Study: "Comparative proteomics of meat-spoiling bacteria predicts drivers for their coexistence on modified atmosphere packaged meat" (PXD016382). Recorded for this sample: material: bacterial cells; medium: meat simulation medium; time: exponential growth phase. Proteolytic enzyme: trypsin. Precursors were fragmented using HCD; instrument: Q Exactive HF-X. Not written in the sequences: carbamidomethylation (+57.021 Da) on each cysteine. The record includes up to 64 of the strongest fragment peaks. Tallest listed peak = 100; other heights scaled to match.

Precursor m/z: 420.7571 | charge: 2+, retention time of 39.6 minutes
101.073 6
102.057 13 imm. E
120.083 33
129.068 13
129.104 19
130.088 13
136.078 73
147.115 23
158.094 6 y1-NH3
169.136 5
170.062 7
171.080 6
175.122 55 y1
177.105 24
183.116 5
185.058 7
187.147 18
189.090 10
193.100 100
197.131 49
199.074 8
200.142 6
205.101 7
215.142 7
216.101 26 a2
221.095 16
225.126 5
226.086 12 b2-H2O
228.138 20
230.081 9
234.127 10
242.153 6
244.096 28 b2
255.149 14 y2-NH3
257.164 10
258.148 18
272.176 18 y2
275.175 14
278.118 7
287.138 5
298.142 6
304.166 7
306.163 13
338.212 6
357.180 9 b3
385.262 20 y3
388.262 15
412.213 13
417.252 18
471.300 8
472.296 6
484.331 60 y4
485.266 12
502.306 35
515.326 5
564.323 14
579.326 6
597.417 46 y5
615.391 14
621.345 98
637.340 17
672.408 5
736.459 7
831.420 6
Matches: {"NEIVLPR": "confident, 99%"}
PTMs: none; Formula: C37H65N11O11; Precursor mass error: +15.6 ppm; Bonds covered: 5 of 6; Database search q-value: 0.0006; Measured neutral mass: 839.500 Da; Order not shown by the fragments: N1-E2